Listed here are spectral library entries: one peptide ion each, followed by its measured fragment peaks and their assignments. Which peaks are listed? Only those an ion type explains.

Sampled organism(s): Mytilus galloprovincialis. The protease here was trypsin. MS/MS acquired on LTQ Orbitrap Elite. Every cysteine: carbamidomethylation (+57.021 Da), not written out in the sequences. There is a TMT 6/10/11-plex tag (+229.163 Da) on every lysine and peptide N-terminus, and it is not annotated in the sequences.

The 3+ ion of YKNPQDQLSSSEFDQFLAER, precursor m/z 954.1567
101.070 99 (imm(Q))
112.086 90 (imm(R-NH3))
120.080 256 (imm(F))
136.076 95 (imm(Y))
158.092 76 (y1-NH3)
175.119 466 (y1)
230.170 917 (intact tag)
287.134 98 (y2-NH3)
341.144 48 (int(PQD))
358.171 84 (y3-NH3)
365.238 161 (a1)
375.198 44 (y3)
391.159 60 (int(FDQ))
393.234 105 (b1)
635.352 150 (y5)
722.494 85 (a2)
746.387 120 (y6-NH3)
750.489 99 (b2)
763.408 999 (y6)
836.539 107 (a3)
864.534 337 (b3)
878.438 74 (y7)
1025.503 353 (y8)
1204.669 408 (b6)
1241.581 156 (y10)
1328.605 334 (y11)
1415.641 713 (y12)
1528.727 149 (y13)
1639.759 223 (y14-NH3)
1656.774 396 (y14)
1996.916 112 (y17)
Reliability: 99%